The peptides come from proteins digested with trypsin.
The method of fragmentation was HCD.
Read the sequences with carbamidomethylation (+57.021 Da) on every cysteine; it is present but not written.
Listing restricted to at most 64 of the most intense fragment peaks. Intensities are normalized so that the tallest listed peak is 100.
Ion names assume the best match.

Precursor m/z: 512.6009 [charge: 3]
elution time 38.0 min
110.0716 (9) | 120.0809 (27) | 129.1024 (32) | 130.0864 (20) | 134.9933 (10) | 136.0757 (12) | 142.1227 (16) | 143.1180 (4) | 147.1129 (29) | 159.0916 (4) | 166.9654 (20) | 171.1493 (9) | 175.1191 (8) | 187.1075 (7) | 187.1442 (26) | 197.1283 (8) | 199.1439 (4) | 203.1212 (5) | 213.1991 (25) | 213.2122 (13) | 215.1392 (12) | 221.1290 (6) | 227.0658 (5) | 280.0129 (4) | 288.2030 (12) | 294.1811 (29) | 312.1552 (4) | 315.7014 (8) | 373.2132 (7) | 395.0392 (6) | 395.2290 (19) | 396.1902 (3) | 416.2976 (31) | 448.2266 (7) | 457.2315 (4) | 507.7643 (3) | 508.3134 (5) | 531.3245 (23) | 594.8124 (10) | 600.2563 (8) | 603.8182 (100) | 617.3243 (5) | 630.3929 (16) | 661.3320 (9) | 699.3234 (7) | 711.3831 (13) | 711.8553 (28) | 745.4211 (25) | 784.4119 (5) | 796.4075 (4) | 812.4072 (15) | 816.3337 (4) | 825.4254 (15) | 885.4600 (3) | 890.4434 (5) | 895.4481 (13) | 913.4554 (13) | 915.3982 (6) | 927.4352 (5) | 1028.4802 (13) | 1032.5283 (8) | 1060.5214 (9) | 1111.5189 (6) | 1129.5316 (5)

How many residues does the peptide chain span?
Length: 13 residues.

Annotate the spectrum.
147.1129: y1 | 294.1811: y2 | 395.2290: y3 | 508.3134: y4 | 603.8182: y10^2+ | 661.3320: y11^2+ | 711.8553: y12^2+ | 215.1392: b2 | 1028.4802: b9 | 129.1024: y1-H2O | 130.0864: y1-NH3 | 594.8124: y10-H2O^2+ | 197.1283: b2-H2O | 312.1552: b3-H2O | 187.1442: a2 | 600.2563: internal PCRGE | 699.3234: internal PCRGEV | 120.0809: F immonium

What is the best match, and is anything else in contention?
ITDPCRGEVLTFK
Match probability: 99%
Other contenders: n/a

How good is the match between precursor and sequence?
Calculation gives m/z 512.6011, hence an error of -0.3 ppm.

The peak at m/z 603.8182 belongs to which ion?
That's y10^2+ at m/z 603.8182, in other words the last 10 residues (PCRGEVLTFK), charge 2+.

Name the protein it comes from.
Bridge-like lipid transfer protein family member 3A (BLTP3A, Q6BDS2, Homo sapiens), residues 169 to 181.

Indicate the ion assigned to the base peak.
The peak at m/z 603.8182 is assigned to y10^2+, which represents the last 10 residues (PCRGEVLTFK), charge 2+.